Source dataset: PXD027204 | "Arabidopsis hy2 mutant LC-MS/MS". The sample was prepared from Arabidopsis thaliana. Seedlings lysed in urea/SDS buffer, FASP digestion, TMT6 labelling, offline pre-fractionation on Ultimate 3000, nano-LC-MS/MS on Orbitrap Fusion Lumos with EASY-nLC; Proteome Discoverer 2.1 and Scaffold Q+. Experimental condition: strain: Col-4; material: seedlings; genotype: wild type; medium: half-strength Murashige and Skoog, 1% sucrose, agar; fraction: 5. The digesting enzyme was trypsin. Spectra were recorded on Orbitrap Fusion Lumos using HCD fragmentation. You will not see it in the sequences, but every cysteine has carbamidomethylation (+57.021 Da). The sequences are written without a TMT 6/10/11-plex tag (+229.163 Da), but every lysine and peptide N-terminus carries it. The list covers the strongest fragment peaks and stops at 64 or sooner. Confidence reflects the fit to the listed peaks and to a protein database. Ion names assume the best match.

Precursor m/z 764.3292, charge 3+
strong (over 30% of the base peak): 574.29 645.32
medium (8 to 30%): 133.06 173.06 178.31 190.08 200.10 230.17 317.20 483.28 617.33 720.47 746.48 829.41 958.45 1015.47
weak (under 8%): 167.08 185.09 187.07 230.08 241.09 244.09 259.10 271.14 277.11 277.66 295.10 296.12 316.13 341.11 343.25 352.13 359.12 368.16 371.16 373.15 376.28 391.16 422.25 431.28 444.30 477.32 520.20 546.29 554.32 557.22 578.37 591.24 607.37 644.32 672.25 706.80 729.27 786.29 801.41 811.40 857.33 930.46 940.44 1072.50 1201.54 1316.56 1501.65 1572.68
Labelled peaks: 133.06 -> y1, 190.08 -> y2, 277.11 -> y3, 391.16 -> y5, 520.20 -> y6, 591.24 -> y7, 317.20 -> b1, 574.29 -> b3, 645.32 -> b4, 829.41 -> b6, 958.45 -> b7, 1015.47 -> b8, 1072.50 -> b9, 1201.54 -> b10, 1316.56 -> b11, 1501.65 -> b14, 1572.68 -> b15, 173.06 -> y2-NH3, 259.10 -> y3-H2O, 316.13 -> y4-H2O, 373.15 -> y5-H2O, 811.40 -> b6-H2O, 940.44 -> b7-H2O, 546.29 -> a3, 617.33 -> a4, 801.41 -> a6, 930.46 -> a7, 167.08 -> internal-PS-H2O, 185.09 -> internal-PS, 187.07 -> internal-EG, 200.10 -> internal-AQ, 230.08 -> internal-DGG, 244.09 -> internal-EGG, 271.14 -> internal-AAQ, 359.12 -> internal-GGED, 371.16 -> internal-PSEG, 557.22 -> internal-PSEGGE, 230.17 -> whole tag
Best candidate: SPCAPSEGGEDGGAAQAEGGSGN (confident)
Modifications: only the fixed ones | Formula: C86[13C]4H140N27[15N]O40S | Theoretical neutral mass: 2289.9607 Da | Bonds covered: 17 of 22